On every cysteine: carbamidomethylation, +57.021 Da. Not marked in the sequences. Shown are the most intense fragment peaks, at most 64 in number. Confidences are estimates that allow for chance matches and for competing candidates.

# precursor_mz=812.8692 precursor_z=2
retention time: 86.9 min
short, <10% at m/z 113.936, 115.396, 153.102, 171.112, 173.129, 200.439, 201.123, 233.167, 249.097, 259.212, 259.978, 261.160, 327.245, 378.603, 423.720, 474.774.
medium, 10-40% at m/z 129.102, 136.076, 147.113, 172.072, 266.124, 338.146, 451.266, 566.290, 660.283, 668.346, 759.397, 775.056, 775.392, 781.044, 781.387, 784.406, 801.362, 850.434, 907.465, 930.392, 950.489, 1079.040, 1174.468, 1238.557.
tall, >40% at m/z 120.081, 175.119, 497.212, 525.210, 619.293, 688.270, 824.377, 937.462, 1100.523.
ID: [-17.0265]-QEFHYIEEDLYR (prob. 0.99)
Mods: cyclisation to pyroglutamate on the N-terminus
Elemental formula: C75H101N17O24
Theoretical neutral mass: 1623.7205 Da
Share of listed intensity explained: 66%
Bond coverage: 8 of 11
Protein: Golgin subfamily A member 5 (GOLGA5, Q8TBA6)
Labelled peaks: y1 (175.119) | y3 (451.266) | y4 (566.290) | y6 (824.377) | y7 (937.462) | y8 (1100.523) | y9^2 (619.293) | b4 (525.210) | b5 (688.270) | b6 (801.362) | b7 (930.392) | b9 (1174.468) | a4 (497.212) | imm F (120.081) | imm Y (136.076)

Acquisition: The sample analysed here came from Homo sapiens. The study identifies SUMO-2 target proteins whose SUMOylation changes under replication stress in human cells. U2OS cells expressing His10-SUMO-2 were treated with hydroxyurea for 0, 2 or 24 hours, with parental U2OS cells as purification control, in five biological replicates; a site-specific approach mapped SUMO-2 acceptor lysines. Sample details: strain: U2OS; treatment: hydroxyurea; time: 2 h; extract: His10-SUMO-2 conjugate purification (denaturing). The proteins underwent trypsin digestion. Peptide fragmentation: HCD.